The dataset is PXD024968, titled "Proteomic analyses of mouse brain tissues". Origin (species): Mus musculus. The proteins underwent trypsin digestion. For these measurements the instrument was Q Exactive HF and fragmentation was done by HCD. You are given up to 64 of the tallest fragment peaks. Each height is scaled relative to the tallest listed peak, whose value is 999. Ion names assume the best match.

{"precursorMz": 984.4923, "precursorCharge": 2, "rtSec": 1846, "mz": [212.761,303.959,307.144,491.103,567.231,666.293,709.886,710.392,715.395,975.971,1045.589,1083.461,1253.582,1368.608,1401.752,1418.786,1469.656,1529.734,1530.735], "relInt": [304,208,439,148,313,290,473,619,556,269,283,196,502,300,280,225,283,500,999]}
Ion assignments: {"715.395": "b6", "1253.582": "y12", "307.144": "y2", "1368.608": "y13", "666.293": "y5", "1469.656": "y14", "1401.752": "b14", "975.971": "prec-NH3++"}
Possible sequences:
  KLKETN[+0.9840]GLSGSSVVMEC[+57.0215]K (good, 90%)
Chemical formula: C81H142N22O30S2
Theoretical neutral mass: 1966.9704 Da
Precursor mass error: -0.2 ppm
Organism: Mus musculus
Measured neutral mass: 1966.970 Da
Order not fixed by the main ion series: K1-E4, G7-V13, M15-E16, C17-K18